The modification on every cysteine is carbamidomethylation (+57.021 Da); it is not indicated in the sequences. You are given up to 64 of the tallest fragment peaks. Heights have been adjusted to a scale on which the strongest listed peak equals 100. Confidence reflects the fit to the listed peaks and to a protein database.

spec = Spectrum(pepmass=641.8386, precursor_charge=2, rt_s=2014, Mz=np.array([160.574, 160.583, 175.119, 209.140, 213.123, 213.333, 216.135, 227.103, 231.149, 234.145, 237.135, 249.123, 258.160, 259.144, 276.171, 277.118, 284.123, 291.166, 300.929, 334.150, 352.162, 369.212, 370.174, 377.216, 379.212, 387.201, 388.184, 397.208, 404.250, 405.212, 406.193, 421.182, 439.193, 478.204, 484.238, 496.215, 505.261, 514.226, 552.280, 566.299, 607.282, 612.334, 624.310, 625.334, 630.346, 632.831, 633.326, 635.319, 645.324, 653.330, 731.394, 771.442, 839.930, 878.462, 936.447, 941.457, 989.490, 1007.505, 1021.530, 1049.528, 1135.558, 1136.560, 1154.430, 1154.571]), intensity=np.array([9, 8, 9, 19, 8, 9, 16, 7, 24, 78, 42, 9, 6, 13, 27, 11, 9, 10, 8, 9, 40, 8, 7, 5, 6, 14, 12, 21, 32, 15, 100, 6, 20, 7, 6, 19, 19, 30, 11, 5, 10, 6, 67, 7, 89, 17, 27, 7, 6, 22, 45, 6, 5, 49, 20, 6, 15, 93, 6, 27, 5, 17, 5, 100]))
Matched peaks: 216.135 -> y2-H2O, 227.103 -> int PE, 234.145 -> y2, 249.123 -> int FT, 258.160 -> b2-H2O, 259.144 -> b2-NH3, 276.171 -> b2, 277.118 -> int FE, 284.123 -> int PEG, 377.216 -> a3, 387.201 -> b3-H2O, 388.184 -> b3-NH3, 397.208 -> int PEGI, 404.250 -> y4, 405.212 -> b3, 484.238 -> int PEGIS, 552.280 -> b4, 612.334 -> y6-H2O, 625.334 -> a5, 630.346 -> y6, 632.831 -> precursor-H2O++, 633.326 -> precursor-NH3++, 635.319 -> b5-H2O, 653.330 -> b5, 731.394 -> y7, 878.462 -> y8, 936.447 -> b8, 989.490 -> y9-H2O, 1007.505 -> y9, 1021.530 -> a9, 1049.528 -> b9, 1136.560 -> b10, 1154.571 -> y10
Candidate sequences:
#1 KFEFTPEGISK: near certain, 99%
Mods: none
Molecular formula: C60H91N13O18
Calculated mass: 1281.6605 Da
Mass error: +1.7 ppm
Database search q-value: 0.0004
Neutral mass: 1281.663 Da

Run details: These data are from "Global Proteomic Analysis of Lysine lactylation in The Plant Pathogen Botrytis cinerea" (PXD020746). Sample details: organism: Botrytis cinerea; strain: B05.10; material: mycelium; genotype: wild type; medium: YEPD; extract: anti-lactyllysine enriched tryptic peptides. The peptides result from digestion with trypsin. Run on Q Exactive HF, fragmented with HCD.